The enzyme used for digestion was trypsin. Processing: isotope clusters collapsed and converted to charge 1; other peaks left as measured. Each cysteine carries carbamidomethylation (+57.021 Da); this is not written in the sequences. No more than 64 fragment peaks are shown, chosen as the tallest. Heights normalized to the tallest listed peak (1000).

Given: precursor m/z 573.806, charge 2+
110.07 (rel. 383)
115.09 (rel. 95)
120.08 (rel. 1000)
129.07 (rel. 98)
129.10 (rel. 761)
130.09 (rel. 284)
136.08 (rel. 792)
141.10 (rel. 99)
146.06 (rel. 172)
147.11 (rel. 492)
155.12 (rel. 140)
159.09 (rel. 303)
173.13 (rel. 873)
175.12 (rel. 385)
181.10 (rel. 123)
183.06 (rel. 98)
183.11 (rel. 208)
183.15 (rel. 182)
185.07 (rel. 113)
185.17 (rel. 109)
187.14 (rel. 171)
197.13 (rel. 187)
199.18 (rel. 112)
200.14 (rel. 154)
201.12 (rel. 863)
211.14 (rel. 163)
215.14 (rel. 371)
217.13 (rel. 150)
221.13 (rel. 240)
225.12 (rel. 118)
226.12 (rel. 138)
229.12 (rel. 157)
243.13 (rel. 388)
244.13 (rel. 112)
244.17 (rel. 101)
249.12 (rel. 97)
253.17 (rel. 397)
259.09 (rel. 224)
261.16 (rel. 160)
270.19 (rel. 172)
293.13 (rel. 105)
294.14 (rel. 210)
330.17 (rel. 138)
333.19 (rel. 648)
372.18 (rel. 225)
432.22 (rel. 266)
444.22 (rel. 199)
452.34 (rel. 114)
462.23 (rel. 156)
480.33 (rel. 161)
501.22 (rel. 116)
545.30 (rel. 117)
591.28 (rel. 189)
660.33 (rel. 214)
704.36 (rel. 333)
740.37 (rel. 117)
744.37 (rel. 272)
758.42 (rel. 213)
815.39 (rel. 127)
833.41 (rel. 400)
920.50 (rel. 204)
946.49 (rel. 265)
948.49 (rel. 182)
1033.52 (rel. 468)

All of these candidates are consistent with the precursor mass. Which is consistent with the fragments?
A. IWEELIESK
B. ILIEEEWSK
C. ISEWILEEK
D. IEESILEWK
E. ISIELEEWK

E fits best.

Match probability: 0.99
Explained peaks: 129.10 -> y1-H2O; 130.09 -> y1-NH3; 147.11 -> y1; 159.09 -> Imm-W; 173.13 -> a2; 183.11 -> b2-H2O; 201.12 -> b2; 330.17 -> int(SIE); 333.19 -> y2; 372.18 -> int(ELE); 444.22 -> y3-H2O; 462.23 -> y3; 501.22 -> int(ELEE); 591.28 -> y4; 704.36 -> y5; 815.39 -> y6-H2O; 833.41 -> y6; 946.49 -> y7; 1033.52 -> y8